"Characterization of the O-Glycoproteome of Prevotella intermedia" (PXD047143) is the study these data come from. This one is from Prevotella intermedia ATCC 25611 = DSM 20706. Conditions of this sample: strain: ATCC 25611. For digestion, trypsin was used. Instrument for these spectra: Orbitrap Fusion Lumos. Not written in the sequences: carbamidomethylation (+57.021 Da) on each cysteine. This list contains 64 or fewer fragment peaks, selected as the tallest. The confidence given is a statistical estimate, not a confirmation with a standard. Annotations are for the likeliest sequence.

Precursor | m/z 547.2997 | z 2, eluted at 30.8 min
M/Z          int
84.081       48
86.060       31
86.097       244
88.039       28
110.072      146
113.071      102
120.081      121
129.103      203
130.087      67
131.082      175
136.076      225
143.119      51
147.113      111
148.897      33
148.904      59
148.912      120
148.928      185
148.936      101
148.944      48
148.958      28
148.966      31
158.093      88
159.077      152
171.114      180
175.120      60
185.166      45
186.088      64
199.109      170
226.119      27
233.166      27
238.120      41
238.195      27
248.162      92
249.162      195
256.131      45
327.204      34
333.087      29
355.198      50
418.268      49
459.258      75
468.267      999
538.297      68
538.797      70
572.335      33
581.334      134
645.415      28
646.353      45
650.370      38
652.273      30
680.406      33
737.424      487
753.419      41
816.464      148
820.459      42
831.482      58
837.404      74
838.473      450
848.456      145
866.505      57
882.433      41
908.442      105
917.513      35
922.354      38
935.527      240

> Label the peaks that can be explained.
147.113 y1+ | 248.162 y2+ | 418.268 y4+ | 581.334 y5+ | 680.406 y6+ | 737.424 y7+ | 838.473 y8+ | 935.527 y9+ | 468.267 y9++ | 159.077 b2+ | 256.131 b3+ | 129.103 y1-H2O+ | 130.087 y1-NH3+ | 820.459 y8-H2O+ | 917.513 y9-H2O+ | 459.258 y9-H2O++ | 238.120 b3-H2O+ | 131.082 a2+ | 538.297 p-H2O++ | 143.119 int GL-CO | 171.114 int GL | 199.109 int TP | 355.198 int PTGV | 84.081 imm(K-NH3) | 86.097 imm(L/I) | 136.076 imm(Y) | 538.797 p-H2O++ 13C

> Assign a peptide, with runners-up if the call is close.
#1 GTPTGVYGLTK, very strong

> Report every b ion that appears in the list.
b2 and b3.